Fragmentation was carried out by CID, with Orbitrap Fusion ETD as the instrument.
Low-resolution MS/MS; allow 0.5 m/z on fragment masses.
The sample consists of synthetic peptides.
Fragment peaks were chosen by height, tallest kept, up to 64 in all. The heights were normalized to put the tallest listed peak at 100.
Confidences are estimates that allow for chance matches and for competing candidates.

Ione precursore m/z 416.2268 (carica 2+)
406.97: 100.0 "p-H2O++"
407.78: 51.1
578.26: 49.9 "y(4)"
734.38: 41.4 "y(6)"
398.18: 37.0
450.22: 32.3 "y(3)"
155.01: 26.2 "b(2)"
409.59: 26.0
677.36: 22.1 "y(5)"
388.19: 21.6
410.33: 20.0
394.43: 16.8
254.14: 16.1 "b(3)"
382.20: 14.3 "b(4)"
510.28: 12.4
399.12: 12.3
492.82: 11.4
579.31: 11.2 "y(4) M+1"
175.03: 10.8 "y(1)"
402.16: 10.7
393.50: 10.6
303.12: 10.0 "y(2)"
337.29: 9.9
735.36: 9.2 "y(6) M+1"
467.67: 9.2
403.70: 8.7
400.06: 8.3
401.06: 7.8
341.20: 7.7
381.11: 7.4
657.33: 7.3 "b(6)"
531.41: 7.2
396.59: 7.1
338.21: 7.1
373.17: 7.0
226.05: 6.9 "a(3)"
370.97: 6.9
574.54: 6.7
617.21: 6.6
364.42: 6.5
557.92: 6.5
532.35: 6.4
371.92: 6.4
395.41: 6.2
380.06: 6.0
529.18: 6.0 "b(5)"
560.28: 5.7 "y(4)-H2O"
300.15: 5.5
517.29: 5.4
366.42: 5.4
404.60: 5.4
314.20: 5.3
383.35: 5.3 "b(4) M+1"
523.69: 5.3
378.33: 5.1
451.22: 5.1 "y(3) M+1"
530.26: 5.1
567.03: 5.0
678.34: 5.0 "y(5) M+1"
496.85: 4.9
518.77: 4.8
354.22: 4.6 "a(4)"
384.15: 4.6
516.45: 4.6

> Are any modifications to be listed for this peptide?
Modifications to report: none.

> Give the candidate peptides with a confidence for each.
PGVQFQR
Estimated confidence: confident, 99%

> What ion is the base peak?
You are looking at p-H2O++ at m/z 406.97, which corresponds to the whole peptide after loss of water.